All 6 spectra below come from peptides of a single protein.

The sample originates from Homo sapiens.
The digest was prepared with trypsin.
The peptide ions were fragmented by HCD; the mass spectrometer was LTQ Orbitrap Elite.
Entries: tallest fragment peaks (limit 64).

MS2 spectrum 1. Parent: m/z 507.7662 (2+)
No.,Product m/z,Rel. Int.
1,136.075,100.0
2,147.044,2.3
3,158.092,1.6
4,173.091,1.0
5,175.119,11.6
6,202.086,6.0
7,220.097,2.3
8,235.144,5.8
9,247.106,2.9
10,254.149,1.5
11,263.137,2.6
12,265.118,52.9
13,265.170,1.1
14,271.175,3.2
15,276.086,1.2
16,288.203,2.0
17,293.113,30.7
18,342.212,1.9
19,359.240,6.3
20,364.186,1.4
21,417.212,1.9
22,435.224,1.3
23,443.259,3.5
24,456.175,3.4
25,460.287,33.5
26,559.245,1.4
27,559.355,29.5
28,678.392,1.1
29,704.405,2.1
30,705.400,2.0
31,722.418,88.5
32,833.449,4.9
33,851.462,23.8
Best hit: YEYVTAIR
Posterior probability: 99%
Assigned peaks: y1+ at 175.119, y2+ at 288.203, y3+ at 359.240, y4+ at 460.287, y5+ at 559.355, y6+ at 722.418, y7+ at 851.462, b2+ at 293.113, b3+ at 456.175, y1-NH3+ at 158.092, y2-NH3+ at 271.175, y3-NH3+ at 342.212, y4-NH3+ at 443.259, y6-H2O+ at 704.405, y7-H2O+ at 833.449, a2+ at 265.118, internal-TA at 173.091, internal-YV-CO at 235.144, internal-YV at 263.137, internal-YVT at 364.186, internal-YVTA at 435.224, Y immonium at 136.075

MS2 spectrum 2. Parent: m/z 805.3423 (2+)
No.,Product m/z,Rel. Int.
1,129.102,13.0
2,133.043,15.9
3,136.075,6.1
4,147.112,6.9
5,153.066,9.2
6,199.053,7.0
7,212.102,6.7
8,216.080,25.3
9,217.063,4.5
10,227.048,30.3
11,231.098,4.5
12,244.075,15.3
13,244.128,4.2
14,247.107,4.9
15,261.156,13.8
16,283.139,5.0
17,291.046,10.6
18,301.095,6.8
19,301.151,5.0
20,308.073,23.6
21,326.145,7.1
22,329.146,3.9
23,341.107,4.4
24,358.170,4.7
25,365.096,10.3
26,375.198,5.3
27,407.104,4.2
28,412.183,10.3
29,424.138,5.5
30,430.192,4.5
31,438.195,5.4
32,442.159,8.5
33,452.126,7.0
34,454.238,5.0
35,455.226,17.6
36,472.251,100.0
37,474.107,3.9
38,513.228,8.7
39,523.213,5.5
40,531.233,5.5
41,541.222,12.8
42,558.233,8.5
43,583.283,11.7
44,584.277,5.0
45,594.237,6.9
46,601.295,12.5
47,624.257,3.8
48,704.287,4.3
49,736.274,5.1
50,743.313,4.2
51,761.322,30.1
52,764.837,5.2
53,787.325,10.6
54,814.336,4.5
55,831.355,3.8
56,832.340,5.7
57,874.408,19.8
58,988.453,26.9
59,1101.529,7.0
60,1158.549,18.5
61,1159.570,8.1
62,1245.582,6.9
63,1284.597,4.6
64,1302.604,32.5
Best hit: C(cam)M(ox)GSGLNLC(cam)EPNNK
Posterior probability: 99%
Assigned peaks: y1+ at 147.112, y2+ at 261.156, y3+ at 375.198, y4+ at 472.251, y5+ at 601.295, y6+ at 761.322, y7+ at 874.408, y8+ at 988.453, y9+ at 1101.529, y10+ at 1158.549, y11+ at 1245.582, y12+ at 1302.604, b2+ at 308.073, b3+ at 365.096, b4+ at 452.126, b7+ at 736.274, y1-H2O+ at 129.102, y2-NH3+ at 244.128, y3-NH3+ at 358.170, y4-H2O+ at 454.238, y4-NH3+ at 455.226, y5-H2O+ at 583.283, y6-H2O+ at 743.313, y12-H2O+ at 1284.597, b2-CH4SO+ at 244.075, b3-CH4SO+ at 301.095, b6-CH4SO+ at 558.233, b8-H2O+ at 831.355, b8-NH3+ at 832.340, a1+ at 133.043, internal-PN at 212.102, internal-PNN at 326.145

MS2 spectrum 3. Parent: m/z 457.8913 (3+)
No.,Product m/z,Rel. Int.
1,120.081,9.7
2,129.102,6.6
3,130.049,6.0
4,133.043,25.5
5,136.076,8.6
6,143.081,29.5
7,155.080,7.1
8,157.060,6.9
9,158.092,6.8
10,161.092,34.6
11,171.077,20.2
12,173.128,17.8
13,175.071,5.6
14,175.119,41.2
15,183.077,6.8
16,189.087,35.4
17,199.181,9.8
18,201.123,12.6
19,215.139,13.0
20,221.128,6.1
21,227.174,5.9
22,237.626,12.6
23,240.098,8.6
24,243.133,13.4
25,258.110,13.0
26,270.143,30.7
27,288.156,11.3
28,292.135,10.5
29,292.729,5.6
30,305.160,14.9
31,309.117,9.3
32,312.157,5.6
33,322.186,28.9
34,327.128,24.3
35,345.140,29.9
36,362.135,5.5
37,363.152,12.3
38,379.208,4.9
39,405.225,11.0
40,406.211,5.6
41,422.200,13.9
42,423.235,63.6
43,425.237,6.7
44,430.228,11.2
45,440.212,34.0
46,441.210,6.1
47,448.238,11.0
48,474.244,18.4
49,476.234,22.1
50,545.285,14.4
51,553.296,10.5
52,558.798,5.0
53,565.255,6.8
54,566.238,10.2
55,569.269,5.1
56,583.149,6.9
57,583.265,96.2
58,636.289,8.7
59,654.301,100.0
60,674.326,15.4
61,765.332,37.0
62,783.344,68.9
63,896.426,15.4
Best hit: STSSLLEAC(cam)TFR
Posterior probability: 99%
Assigned peaks: y1+ at 175.119, y2+ at 322.186, y3+ at 423.235, y4+ at 583.265, y4++ at 292.135, y5+ at 654.301, y6+ at 783.344, y7+ at 896.426, b2+ at 189.087, b4+ at 363.152, b5+ at 476.234, y1-NH3+ at 158.092, y2-NH3+ at 305.160, y3-H2O+ at 405.225, y3-NH3+ at 406.211, y4-H2O+ at 565.255, y4-NH3+ at 566.238, y5-H2O+ at 636.289, y6-H2O+ at 765.332, b2-H2O+ at 171.077, b3-H2O+ at 258.110, b4-H2O+ at 345.140, a2+ at 161.092, a5+ at 448.238, internal-SS-H2O at 157.060, internal-SL-CO at 173.128, internal-SS at 175.071, internal-LL-CO at 199.181, internal-SL at 201.123, internal-LE-CO at 215.139, internal-LL at 227.174, internal-LE at 243.133, internal-SSL-H2O at 270.143, internal-SSL at 288.156, F immonium at 120.081, C(cam) immonium at 133.043

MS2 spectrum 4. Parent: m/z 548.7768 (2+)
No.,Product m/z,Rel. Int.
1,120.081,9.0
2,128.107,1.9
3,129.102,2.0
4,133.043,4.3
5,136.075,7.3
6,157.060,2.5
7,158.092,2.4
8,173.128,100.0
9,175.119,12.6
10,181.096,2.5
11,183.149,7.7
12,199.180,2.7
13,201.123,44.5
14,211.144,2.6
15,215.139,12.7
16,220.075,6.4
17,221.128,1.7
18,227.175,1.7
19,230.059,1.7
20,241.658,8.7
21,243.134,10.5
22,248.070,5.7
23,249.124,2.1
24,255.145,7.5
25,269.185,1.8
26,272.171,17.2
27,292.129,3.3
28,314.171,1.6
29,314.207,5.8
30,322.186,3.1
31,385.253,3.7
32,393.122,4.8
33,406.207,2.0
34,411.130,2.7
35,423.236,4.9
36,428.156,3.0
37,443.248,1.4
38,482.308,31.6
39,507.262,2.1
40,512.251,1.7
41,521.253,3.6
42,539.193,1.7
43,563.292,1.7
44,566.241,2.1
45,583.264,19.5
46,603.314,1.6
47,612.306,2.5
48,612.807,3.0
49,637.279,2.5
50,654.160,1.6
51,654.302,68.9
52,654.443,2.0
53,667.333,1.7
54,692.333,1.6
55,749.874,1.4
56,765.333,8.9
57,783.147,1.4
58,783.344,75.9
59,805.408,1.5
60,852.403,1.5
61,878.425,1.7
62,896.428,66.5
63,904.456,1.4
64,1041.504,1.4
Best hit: SLLEAC(cam)TFR
Posterior probability: 99%
Assigned peaks: y1+ at 175.119, y2+ at 322.186, y3+ at 423.236, y4+ at 583.264, y5+ at 654.302, y6+ at 783.344, y7+ at 896.428, b2+ at 201.123, b3+ at 314.207, b4+ at 443.248, y1-NH3+ at 158.092, y3-NH3+ at 406.207, y4-NH3+ at 566.241, y5-NH3+ at 637.279, y6-H2O+ at 765.333, y7-H2O+ at 878.425, a2+ at 173.128, internal-LL-CO at 199.180, internal-LE-CO at 215.139, internal-TF-CO at 221.128, internal-LL at 227.175, internal-LE at 243.134, internal-TF at 249.124, internal-LEA at 314.171, F immonium at 120.081, C(cam) immonium at 133.043

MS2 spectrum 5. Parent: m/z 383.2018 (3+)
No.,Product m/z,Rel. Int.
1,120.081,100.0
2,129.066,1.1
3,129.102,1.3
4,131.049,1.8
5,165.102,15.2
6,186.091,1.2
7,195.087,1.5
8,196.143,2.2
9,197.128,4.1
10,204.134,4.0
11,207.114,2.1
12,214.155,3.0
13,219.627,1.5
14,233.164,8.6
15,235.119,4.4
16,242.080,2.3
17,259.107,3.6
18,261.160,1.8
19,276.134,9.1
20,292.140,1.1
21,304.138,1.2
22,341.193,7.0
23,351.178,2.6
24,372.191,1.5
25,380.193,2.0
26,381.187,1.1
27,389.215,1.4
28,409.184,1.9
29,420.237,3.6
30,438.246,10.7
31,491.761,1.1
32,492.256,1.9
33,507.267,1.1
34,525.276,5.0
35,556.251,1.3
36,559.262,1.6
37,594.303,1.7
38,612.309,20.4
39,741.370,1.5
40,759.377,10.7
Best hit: FQLFSSPHGK
Posterior probability: 99%
Assigned peaks: y2+ at 204.134, y3+ at 341.193, y4+ at 438.246, y4++ at 219.627, y5+ at 525.276, y6+ at 612.309, y7+ at 759.377, y7++ at 380.193, b2+ at 276.134, b3+ at 389.215, y1-H2O+ at 129.102, y4-H2O+ at 420.237, y5-H2O+ at 507.267, y6-H2O+ at 594.303, y7-H2O+ at 741.370, y9-H2O++ at 491.761, b2-NH3+ at 259.107, b3-NH3+ at 372.191, internal-HG at 195.087, internal-LF-CO at 233.164, internal-PH at 235.119, internal-LF at 261.160, internal-PHG at 292.140, internal-SSPH at 409.184, F immonium at 120.081

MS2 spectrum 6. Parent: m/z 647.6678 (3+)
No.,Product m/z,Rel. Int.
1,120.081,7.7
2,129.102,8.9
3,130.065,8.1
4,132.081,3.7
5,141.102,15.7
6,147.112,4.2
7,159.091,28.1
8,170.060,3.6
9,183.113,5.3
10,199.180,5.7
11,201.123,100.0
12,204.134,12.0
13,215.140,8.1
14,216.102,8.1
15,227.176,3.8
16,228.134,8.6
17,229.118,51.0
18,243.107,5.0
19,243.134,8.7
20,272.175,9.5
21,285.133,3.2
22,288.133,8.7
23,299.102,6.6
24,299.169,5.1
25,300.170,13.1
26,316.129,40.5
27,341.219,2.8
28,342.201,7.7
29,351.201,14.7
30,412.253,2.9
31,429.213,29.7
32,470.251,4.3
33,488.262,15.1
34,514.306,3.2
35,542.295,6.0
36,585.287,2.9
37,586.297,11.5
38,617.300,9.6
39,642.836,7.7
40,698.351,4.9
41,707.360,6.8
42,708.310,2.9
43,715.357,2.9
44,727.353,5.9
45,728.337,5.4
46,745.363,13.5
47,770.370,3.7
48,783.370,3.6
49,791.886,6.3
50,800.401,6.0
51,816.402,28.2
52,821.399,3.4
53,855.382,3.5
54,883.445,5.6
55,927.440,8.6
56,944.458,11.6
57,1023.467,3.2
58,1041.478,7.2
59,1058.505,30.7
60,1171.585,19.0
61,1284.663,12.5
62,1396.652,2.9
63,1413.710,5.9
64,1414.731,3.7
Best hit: DLIWELLNQAQEHFGK
Posterior probability: 99%
Assigned peaks: y1+ at 147.112, y2+ at 204.134, y3+ at 351.201, y4+ at 488.262, y5+ at 617.300, y6+ at 745.363, y7+ at 816.402, y8+ at 944.458, y9+ at 1058.505, y10+ at 1171.585, y10++ at 586.297, y11+ at 1284.663, y11++ at 642.836, y12+ at 1413.710, y12++ at 707.360, y13++ at 800.401, b2+ at 229.118, b3+ at 342.201, y1-H2O+ at 129.102, y4-H2O+ at 470.251, y6-H2O+ at 727.353, y6-NH3+ at 728.337, y8-NH3+ at 927.440, y9-NH3+ at 1041.478, y12-H2O++ at 698.351, y13-NH3++ at 791.886, a2+ at 201.123, internal-LI-CO at 199.180, internal-EL-CO at 215.140, internal-LI at 227.176, internal-LN at 228.134, internal-NQ at 243.107, internal-EL at 243.134, internal-IW-CO at 272.175, internal-HF at 285.133, internal-WE-CO at 288.133, internal-IW at 300.170, internal-WE at 316.129, internal-LLN at 341.219, internal-IWE at 429.213, internal-LIWE at 542.295, F immonium at 120.081, W immonium at 159.091

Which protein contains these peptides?
Serotransferrin (TF, P02787).

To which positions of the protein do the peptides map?
DLIWELLNQAQEHFGK (280-295), FQLFSSPHGK (301-310), YEYVTAIR (336-343), CMGSGLNLCEPNNK (517-530), STSSLLEACTFR (685-696), SLLEACTFR (688-696).

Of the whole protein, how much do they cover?
Together they cover 60 out of 698 residues (9%).